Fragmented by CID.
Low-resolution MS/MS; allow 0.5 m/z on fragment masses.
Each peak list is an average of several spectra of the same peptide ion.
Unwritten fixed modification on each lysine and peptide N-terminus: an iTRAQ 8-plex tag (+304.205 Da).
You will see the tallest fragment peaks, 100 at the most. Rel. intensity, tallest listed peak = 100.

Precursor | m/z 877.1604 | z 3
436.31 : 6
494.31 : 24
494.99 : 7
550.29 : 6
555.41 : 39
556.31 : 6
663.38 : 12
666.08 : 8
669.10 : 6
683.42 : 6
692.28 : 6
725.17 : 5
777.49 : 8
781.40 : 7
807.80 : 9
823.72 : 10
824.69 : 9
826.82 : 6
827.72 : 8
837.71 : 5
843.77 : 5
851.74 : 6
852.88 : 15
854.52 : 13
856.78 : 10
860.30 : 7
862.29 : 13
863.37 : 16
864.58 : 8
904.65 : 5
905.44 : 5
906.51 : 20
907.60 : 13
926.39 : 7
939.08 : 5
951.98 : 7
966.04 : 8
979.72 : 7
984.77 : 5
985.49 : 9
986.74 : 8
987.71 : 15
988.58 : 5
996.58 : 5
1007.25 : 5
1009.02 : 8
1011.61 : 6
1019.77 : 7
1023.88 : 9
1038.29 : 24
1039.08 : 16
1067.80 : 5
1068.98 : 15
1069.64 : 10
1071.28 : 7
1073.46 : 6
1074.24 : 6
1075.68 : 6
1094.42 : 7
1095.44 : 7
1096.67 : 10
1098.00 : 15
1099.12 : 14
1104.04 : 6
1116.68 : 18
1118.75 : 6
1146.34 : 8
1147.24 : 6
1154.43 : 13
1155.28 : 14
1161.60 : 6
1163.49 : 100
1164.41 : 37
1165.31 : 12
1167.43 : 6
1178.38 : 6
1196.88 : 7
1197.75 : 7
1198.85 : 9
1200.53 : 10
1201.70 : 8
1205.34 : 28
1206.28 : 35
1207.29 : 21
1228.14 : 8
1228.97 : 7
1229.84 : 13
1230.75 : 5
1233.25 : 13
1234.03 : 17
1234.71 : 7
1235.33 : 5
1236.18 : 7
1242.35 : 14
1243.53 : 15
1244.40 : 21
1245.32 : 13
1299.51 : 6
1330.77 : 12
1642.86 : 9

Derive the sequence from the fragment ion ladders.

In neutral form, the 3+ precursor at m/z 877.1604 has a mass of 2628.459 Da.

y series (read from the C-terminus; start 19.018, water plus a proton):
y ion 555.41: +536.39 = a gap that this step does not resolve
y ion 987.71: +432.30 = K(+304.21)
y ion 1116.68: +128.97 = E
y ion 1229.84: +113.16 = L/I
y ion 1330.77: +100.93 = T
Interval from the last y ion to the full peptide (MH+): 1298.70 = a gap that this step does not resolve

b series read N-terminus first; origin at a proton (1.007):
b1 436.31: +435.30 = M with the terminal +304.21
b2 550.29: +113.98 = N
b3 663.38: +113.09 = L/I
b4 777.49: +114.11 = N
b5 906.51: +129.02 = E
b6 1069.64: +163.13 = Y
b7 1200.53: +130.89 = M
b ion 1642.86: +442.33 = a gap that this step does not resolve

Given the precursor mass, the b ion at 1200.53 and the y ion at 1330.77 break bonds that are 99.17 apart: V

Combined: MNLNEYMVTLEK[536.39 Da]. These steps give only the mass of each gap. Any L could be I.

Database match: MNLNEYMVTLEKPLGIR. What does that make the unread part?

PLGIR weighs 536.343, for the gap of 536.39.
The peptide's calculated mass is 2628.459 Da.

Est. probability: 0.99
Fragment assignments: [(555.41, "y5"), (987.71, "y6"), (494.31, "y6^2"), (1116.68, "y7"), (1229.84, "y8"), (1330.77, "y9"), (666.08, "y9^2"), (1098.00, "y16^2"), (436.31, "b1"), (550.29, "b2"), (663.38, "b3"), (777.49, "b4"), (906.51, "b5"), (1069.64, "b6"), (1200.53, "b7"), (1642.86, "b11"), (1038.29, "b12^2"), (1228.14, "b16^2"), (1163.49, "b15-NH3^2"), (556.31, "y5 M+1"), (907.60, "b5 M+1"), (988.58, "y6 M+1"), (1201.70, "b7 M+1"), (1230.75, "y8 M+1")]